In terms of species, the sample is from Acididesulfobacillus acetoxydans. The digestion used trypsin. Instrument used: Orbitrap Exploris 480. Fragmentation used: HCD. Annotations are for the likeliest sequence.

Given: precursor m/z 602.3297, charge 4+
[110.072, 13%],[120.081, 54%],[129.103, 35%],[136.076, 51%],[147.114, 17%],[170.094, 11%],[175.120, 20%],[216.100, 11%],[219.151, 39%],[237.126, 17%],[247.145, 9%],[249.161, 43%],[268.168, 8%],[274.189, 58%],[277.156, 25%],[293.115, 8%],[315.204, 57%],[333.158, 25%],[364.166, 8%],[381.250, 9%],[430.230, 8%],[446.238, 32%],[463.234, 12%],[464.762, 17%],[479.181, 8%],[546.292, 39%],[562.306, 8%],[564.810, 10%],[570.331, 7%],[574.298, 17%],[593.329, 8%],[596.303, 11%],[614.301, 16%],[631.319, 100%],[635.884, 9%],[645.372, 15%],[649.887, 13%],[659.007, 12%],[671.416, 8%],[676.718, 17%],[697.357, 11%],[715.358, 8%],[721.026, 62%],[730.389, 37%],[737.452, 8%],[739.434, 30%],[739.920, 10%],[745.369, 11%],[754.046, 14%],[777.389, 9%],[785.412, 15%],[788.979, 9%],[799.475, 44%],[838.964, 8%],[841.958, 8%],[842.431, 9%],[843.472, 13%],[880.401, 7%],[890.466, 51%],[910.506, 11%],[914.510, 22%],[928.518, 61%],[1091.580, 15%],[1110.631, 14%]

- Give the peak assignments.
  110.072 = imm H, 136.076 = imm Y, 175.120 = y1+, 216.100 = b3+, 268.168 = internal PVA, 274.189 = y2+, 364.166 = internal PEH, 381.250 = internal PVAL, 446.238 = y4+, 463.234 = internal PEHV, 574.298 = y5+, 631.319 = y6+, 676.718 = y19+++, 697.357 = b13++, 730.389 = y7+, 838.964 = b16++, 843.472 = y8+, 914.510 = y9+, 1110.631 = y11+

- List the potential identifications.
  GGTYPEHVVIDKPVALVGQGDVR, probability 99%

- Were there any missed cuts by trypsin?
  Zero missed sites.

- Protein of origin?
  Parallel beta-helix repeat (Two copies) (DEACI_0713, A0A8S0WLL6), residues 63 to 85.

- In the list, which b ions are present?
  b3, b13 and b16.